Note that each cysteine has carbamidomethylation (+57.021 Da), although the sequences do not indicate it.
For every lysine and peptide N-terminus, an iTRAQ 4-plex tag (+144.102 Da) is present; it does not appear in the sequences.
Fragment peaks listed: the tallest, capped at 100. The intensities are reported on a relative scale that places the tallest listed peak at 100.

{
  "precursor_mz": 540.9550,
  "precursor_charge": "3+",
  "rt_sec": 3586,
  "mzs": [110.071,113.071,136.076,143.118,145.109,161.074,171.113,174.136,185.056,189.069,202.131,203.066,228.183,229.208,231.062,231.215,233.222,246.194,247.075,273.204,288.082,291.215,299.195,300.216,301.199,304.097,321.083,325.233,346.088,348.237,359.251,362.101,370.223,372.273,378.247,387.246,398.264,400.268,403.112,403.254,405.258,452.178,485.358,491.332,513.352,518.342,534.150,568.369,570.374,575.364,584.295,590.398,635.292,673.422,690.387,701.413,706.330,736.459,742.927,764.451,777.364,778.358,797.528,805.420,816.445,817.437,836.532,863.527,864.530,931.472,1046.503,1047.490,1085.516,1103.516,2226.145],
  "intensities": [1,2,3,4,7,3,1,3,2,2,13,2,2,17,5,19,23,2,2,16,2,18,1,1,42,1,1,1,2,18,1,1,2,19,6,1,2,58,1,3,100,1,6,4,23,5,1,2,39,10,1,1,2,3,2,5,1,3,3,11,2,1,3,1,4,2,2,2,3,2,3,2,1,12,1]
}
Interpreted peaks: 291.215 (y1 +K) | 348.237 (y2 +G) | 405.258 (y3 +G) | 518.342 (y4 +I) | 575.364 (y5 +G) | 690.387 (y6 +D) | 805.420 (y7 +D) | 202.131 (b1 +G) | 301.199 (b2 +V) | 400.268 (b3 +V) | 513.352 (b4 +L) | 570.374 (b5 +G) | 701.413 (b6 +M) | 816.445 (b7 +D) | 931.472 (b8 +D) | 1046.503 (b9 +D) | 1103.516 (b10 +G) | 387.246 (y3-H2O) | 1085.516 (b10-H2O) | 174.136 (a1) | 273.204 (a2) | 372.273 (a3) | 485.358 (a4) | 673.422 (a6) | 143.118 (internal LG-CO) | 161.074 (internal GM-CO) | 171.113 (internal LG) | 189.069 (internal GM) | 203.066 (internal DD-CO) | 231.062 (internal DD) | 247.075 (internal MD) | 288.082 (internal DDG) | 304.097 (internal GMD) | 346.088 (internal DDD) | 362.101 (internal MDD) | 403.112 (internal DDDG) | 145.109 (tag ion)
Ranking:
1. GVVLGMDDDGIGGK [confident]
PTMs: only the fixed ones
Formula: C63[13C]6H117N17[15N]2O23S
Error: -0.0 ppm
Explained intensity: 76%
Bond coverage: 13 of 13
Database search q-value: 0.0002
Precursor neutral mass: 1619.843 Da
Stretches of unproven order: none

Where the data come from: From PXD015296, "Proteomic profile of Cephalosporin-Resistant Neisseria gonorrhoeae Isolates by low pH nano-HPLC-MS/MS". Species: Neisseria gonorrhoeae. Experimental condition: material: cells; medium: GC agar; time: 20 h growth; extract: whole-cell lysate, tryptic peptides; itraq channels: reference strain ATCC 49226 (114) and three cephalosporin-resistant clinical isolates (115, 116, 117). Enzymatic digestion was performed using trypsin. The peptides were measured on Q Exactive.